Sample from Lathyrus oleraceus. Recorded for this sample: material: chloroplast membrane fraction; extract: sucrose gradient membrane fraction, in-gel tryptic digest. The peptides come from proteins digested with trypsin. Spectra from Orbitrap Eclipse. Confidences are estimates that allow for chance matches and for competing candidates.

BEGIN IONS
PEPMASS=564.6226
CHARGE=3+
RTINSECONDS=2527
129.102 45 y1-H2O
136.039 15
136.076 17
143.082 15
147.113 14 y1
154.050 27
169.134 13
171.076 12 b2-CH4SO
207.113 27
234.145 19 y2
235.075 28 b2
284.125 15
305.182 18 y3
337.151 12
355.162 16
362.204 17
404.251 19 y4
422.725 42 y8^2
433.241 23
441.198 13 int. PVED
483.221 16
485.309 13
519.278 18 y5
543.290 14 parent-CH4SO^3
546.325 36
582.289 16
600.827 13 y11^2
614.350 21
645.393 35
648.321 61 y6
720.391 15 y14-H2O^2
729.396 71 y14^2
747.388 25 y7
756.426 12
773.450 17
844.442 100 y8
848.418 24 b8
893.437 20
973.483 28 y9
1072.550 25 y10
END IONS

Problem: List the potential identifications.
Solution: SM(+15.99)SGLKVEPVEDVASK
Assignment confidence: confident

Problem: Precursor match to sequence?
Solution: By calculation the m/z is 564.6222, which means an error of +0.7 ppm.

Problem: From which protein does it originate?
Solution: RCK N-terminal domain-containing protein (KIW84_063574, A0A9D4W978, Pisum sativum), residues 428 to 443.

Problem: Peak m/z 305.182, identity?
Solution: The signal at m/z 305.182 corresponds to y3, namely the last 3 residues (ASK), charge 1+.